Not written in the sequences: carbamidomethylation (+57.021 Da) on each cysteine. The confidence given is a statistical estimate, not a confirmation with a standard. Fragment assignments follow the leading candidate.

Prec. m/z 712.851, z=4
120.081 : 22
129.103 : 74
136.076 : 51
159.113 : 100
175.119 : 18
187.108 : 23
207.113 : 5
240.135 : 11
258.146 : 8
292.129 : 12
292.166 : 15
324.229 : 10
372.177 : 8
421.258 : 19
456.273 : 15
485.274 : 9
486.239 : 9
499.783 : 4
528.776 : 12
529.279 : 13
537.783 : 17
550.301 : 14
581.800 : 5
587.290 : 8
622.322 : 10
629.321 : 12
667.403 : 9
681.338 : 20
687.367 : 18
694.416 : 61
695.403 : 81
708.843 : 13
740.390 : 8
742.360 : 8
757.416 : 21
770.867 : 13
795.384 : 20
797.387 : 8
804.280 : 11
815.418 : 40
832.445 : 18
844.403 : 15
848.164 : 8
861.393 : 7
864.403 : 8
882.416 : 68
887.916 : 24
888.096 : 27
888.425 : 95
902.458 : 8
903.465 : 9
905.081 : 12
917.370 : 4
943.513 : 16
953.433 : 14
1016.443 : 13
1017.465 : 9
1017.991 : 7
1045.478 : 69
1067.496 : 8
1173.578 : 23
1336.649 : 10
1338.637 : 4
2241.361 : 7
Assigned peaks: 175.119: y1 +R, 421.258: y3 +FV, 550.301: y4 +E, 681.338: y5 +M, 795.384: y6 +N, 882.416: y7 +S, 1045.478: y8 +Y, 1173.578: y9 +K, 587.290: y9²⁺, 1336.649: y10 +Y, 742.360: y11²⁺ +F, 770.867: y12²⁺ +G, 844.403: y13²⁺ +F, 887.916: y14²⁺ +S, 953.433: y15²⁺ +M, 888.096: y22³⁺, 187.108: b2 +SV, 258.146: b3 +A, 687.367: b7, 815.418: b8 +Q, 943.513: b9 +K, 537.783: b10²⁺ +M, 902.458: b16²⁺, 240.135: b3-H2O, 528.776: b10-H2O²⁺, 159.113: a2, 292.129: internal-SFG, 292.166: internal-YK, 120.081: imm. F, 136.076: imm. Y, 529.279: b10-H2O²⁺ iso1
Suggested sequence: SVAARMAQKMSFGFYKYSNMEFVR
Confidence in the match: 0.99
Mods: none
Elemental formula: C128H194N34O34S3
Bond coverage: 18 of 23
Neutral mass: 2847.375 Da

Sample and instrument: Organism(s): Homo sapiens. Precursor fragmentation: HCD.